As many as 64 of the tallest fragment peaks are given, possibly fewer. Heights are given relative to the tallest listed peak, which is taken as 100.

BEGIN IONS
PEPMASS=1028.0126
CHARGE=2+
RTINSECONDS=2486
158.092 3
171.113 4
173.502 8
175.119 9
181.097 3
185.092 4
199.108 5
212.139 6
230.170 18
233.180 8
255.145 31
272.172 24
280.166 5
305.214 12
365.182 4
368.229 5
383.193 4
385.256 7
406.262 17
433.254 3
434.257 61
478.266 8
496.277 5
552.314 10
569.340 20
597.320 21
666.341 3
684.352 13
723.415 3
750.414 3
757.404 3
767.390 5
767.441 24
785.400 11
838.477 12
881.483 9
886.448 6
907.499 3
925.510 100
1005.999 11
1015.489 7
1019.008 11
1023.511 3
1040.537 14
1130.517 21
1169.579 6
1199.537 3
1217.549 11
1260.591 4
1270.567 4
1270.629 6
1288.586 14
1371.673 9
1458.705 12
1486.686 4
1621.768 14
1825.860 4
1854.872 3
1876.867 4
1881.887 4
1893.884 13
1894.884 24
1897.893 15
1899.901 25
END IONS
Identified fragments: y1 +R at 175.119 | y2 +P at 272.172 | y3 +L at 385.256 | y5 +PS at 569.340 | y7 +PT at 767.441 | y8 +A at 838.477 | y9 +S at 925.510 | y10 +D at 1040.537 | y11 +E at 1169.579 | y12 +T at 1270.629 | y13 +T at 1371.673 | y14 +S at 1458.705 | y15 +Y at 1621.768 | b1 +[+304.2071]-E at 434.257 | b2 +Y at 597.320 | b3 +S at 684.352 | b4 +T at 785.400 | b5 +T at 886.448 | b6 +E at 1015.489 | b7 +D at 1130.517 | b8 +S at 1217.549 | b9 +A at 1288.586 | b11 +PT at 1486.686 | y1-NH3 at 158.092 | y2-NH3 at 255.145 | y3-NH3 at 368.229 | y5-NH3 at 552.314 | y7-NH3 at 750.414 | y9-H2O at 907.499 | y10-NH3 at 1023.511 | b3-H2O at 666.341 | b4-H2O at 767.390 | b8-H2O at 1199.537 | b9-H2O at 1270.567 | a1 at 406.262 | a4 at 757.404 | a9 at 1260.591 | parent-H2O++ at 1019.008 | PT-CO internal at 171.113 | PT-H2O internal at 181.097 | PS internal at 185.092 | PT internal at 199.108 | PTPS internal at 383.193 | PTPSL internal at 496.277 | whole tag at 305.214
Likeliest peptide: [+304.2071]-EYSTTEDSAPTPSLPR
Confidence: 99%
Monoisotopic mass: 2054.0129 Da
Intensity explained: 76%
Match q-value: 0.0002
Stretches of unproven order: P10-T11, P12-S13

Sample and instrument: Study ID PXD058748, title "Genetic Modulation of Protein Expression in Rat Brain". The sample was taken from Rattus norvegicus. The sample: material: whole brain. Proteolysis: trypsin. Fragmentation by HCD; spectra measured on Orbitrap Fusion.